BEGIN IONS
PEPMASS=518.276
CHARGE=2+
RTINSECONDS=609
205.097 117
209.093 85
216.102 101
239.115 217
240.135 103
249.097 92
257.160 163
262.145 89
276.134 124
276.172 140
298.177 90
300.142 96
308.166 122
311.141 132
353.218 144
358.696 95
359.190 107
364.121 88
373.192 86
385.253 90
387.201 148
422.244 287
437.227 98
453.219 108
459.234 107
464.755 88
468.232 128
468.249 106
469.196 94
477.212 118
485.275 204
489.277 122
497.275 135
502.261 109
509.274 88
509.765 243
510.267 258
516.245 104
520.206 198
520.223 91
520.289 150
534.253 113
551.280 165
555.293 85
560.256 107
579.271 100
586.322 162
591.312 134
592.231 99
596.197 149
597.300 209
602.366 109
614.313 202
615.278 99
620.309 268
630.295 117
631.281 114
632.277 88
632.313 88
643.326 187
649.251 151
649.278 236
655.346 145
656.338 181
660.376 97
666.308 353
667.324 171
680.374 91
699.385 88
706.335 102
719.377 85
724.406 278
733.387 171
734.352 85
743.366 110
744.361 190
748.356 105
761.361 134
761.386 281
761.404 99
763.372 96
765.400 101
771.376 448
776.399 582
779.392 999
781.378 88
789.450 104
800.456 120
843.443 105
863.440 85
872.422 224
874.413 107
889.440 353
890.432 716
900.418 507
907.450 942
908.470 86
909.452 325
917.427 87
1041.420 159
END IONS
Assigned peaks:
mz,ion
551.280,y4
666.308,y5 +D
779.392,y6 +L
907.450,y7 +Q
257.160,b2 +KQ
485.275,b4 +LD
614.313,b5 +E
761.386,b6 +F
889.440,b7 +Q
534.253,y4-NH3
649.278,y5-NH3
890.432,y7-NH3
240.135,b2-NH3
353.218,b3-NH3
468.249,b4-NH3
743.366,b6-H2O
744.361,b6-NH3
586.322,a5
733.387,a6
509.274,precursor-H2O 2+
509.765,precursor-NH3 2+
520.206,int DEFQ
510.267,precursor-NH3 2+ 13C
Putative IDs:
1. KQLDEFQK, secure, 99%
PTMs: none
Elemental formula: C46H74N12O15
Explained intensity: 38%
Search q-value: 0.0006
Order taken from the database: none

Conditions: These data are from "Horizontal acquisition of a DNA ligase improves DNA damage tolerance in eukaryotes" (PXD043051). The origin of the sample is Adineta vaga. Conditions of this sample: material: whole animal soluble protein extract. Cleavage enzyme: trypsin. What were the spectra measured on? timsTOF Pro.